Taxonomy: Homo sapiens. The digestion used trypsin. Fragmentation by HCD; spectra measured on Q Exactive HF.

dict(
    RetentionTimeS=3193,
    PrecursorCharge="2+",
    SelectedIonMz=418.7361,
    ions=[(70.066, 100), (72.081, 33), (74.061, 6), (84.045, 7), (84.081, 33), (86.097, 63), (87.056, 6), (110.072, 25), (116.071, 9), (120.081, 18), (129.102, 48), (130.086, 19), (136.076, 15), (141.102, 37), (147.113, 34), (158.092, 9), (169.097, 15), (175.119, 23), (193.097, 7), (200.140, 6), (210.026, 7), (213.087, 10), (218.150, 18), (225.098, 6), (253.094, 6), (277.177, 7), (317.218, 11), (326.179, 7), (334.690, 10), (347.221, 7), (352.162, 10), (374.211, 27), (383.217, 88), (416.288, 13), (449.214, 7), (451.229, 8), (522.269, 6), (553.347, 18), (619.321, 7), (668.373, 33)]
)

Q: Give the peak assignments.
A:
immonium P 70.066
immonium L/I 86.097
y(1)-H2O 129.102
y(1) 147.113
immonium V 72.081
immonium K-NH3 84.081
immonium H 110.072
y(1)-NH3 130.086
y(5) 553.347
y(4) 416.288
y(3) 317.218
b(2) 213.087
y(5)++ 277.177

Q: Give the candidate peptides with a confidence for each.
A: PDAHVLGK
Probability correct: 90%